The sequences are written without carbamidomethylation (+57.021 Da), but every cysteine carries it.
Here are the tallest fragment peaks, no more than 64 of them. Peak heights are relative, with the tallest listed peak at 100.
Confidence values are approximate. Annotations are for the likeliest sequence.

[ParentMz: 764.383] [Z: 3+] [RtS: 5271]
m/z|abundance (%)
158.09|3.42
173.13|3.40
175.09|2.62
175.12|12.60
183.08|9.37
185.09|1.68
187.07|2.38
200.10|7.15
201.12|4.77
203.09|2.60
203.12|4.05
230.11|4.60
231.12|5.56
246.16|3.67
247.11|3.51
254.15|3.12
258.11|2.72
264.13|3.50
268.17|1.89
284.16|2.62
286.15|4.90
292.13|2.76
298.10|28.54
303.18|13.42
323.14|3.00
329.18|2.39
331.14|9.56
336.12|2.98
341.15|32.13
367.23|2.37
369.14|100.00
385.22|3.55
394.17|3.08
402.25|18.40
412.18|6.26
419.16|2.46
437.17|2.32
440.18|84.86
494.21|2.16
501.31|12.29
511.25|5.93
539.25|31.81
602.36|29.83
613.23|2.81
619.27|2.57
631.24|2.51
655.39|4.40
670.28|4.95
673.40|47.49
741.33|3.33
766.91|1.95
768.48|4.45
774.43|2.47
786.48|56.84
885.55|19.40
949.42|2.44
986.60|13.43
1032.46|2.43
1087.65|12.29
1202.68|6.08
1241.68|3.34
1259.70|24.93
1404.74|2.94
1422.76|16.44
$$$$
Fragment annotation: y1 175.12 | y2 246.16 | y3 303.18 | y4 402.25 | y5 501.31 | y6 602.36 | y7 673.40 | y8 786.48 | y9 885.55 | y10 986.60 | y11 1087.65 | y12 1202.68 | y13 1259.70 | y14 1422.76 | b2 183.08 | b3 298.10 | b4 369.14 | b5 440.18 | b6 539.25 | b8 741.33 | y1-17 158.09 | y3-17 286.15 | y4-17 385.22 | y7-18 655.39 | y8-18 768.48 | y13-18 1241.68 | y14-18 1404.74 | y15-18(2+) 766.91 | a4 341.15 | a5 412.18 | a6 511.25 | internal TV-28 173.13 | internal MA-28 175.09 | internal AD 187.07 | internal AQ 200.10 | internal TV 201.12 | internal MA 203.09 | internal VM-28 203.12 | internal VM 231.12 | internal ADA 258.11 | internal QY-28 264.13 | internal QY 292.13 | internal MAQ 331.14 | internal YGD 336.12 | internal YGDT 437.17 | internal MAQY 494.21
Proposed peptides:
  (pyro)-QADAAVMAQYGDTTVLATVVGAR [0.99]
PTMs: cyclisation to pyroglutamate on the N-terminus
Molecular formula: C98H159N27O34S
Matched intensity: 93%
Cleavages seen: 20 of 22
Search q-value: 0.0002
Measured neutral mass: 2290.127 Da

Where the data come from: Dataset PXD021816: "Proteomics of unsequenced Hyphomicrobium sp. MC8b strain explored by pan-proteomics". Taxon: Hyphomicrobium sp. MC8b. Sample details: strain: MC8b; material: cells; medium: mineral minimal medium; time: exponential phase; genome: PRJEB40967. Digest: trypsin. Instrument: Q Exactive HF.